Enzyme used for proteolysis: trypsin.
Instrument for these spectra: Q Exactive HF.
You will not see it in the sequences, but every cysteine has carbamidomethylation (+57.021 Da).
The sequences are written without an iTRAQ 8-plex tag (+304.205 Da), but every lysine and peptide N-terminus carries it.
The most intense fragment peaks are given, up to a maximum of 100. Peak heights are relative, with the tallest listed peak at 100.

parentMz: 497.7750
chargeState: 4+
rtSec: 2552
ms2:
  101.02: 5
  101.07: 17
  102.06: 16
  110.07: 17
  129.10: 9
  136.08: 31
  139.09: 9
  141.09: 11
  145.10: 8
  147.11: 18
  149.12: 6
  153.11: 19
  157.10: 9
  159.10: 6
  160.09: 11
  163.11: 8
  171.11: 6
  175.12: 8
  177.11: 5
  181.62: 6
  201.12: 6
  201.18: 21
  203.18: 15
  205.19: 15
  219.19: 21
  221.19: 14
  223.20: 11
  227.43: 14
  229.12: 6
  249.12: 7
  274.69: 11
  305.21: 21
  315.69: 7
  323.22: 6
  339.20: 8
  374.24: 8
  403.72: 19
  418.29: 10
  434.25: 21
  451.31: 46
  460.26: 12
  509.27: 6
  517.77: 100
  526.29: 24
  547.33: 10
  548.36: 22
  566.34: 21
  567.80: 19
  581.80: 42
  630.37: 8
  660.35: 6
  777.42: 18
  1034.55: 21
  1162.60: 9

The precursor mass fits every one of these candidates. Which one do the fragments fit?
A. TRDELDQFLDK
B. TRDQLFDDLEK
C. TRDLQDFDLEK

Best fit: A
Matched b and y ions by option: 9 for A, 2 for B and 2 for C.

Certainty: 99%
Interpreted peaks: 101.07 (Q immonium), 102.06 (E immonium), 339.20 (b_3^2), 403.72 (b_4^2), 451.31 (y_1), 460.26 (b_5^2), 517.77 (b_6^2), 526.29 (y_6-H2O^2), 566.34 (y_2), 581.80 (b_7^2), 1034.55 (b_6), 1162.60 (b_7)